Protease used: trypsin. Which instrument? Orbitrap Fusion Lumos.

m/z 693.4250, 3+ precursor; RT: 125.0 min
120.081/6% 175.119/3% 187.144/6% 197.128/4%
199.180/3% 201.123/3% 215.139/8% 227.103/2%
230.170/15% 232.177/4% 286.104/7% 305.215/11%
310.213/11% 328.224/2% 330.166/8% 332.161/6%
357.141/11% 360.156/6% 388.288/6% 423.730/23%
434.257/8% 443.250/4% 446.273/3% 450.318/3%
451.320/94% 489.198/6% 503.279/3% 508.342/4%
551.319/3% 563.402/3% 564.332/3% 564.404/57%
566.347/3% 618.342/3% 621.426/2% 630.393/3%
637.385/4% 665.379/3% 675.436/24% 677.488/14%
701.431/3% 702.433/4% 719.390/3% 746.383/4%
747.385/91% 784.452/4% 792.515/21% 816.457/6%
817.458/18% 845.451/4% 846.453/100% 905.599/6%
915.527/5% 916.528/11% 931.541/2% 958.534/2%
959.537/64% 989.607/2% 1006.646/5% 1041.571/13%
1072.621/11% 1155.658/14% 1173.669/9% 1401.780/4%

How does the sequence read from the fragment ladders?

Precursor neutral mass is 2077.253 Da (m/z 693.4250, charge state 3+).

y ladder as read from the C-terminus, with water plus a proton (19.018) as the base:
y1 451.320: +432.302 = K(+304.21)
y2 564.404: +113.084 = L/I
y3 677.488: +113.084 = L/I
y4 792.515: +115.027 = D
y5 905.599: +113.084 = L/I
y6 1006.646: +101.047 = T
Gap from the last y ion to MH+: 1071.61 = residues not identified by this step

b ladder from the N-terminus, baseline proton = 1.007:
b1 434.257: +433.250 = E with the terminal +304.21
b3 618.342: +184.085 = a gap consistent with P + S
b4 747.385: +129.043 = E
b5 846.453: +99.068 = V
b6 959.537: +113.084 = L/I
b7 1072.621: +113.084 = L/I
b8 1173.669: +101.048 = T
b10 1401.780: +228.111 = a gap consistent with D + L/I, or E + V, or M + P
End of the b ladder to MH+ - H2O: 658.47 = residues not identified by this step

Combined: (+304.21)-E{184.085}EVLLTLDLLK(+304.21). These steps give only the mass of each gap. Leu and Ile weigh the same, so both are written L.

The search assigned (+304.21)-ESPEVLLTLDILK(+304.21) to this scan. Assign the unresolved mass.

184.085 Da is SP, whose residues add up to 184.085.
Total: 2077.253 Da calculated, 2077.253 Da from the precursor.

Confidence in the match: 99%
What each peak is: 451.320 (y1) | 564.404 (y2) | 677.488 (y3) | 792.515 (y4) | 905.599 (y5) | 1006.646 (y6) | 434.257 (b1) | 618.342 (b3) | 747.385 (b4) | 846.453 (b5) | 959.537 (b6) | 1072.621 (b7) | 1173.669 (b8) | 1401.780 (b10) | 503.279 (b2-H2O) | 1155.658 (b8-H2O) | 719.390 (a4) | 931.541 (a6) | 187.144 (internal LT-CO) | 197.128 (internal LT-H2O) | 215.139 (internal LT) | 227.103 (internal PE) | 310.213 (internal LLT-H2O) | 328.224 (internal LLT) | 330.166 (internal TLD) | 443.250 (internal LTLD) | 305.215 (intact tag)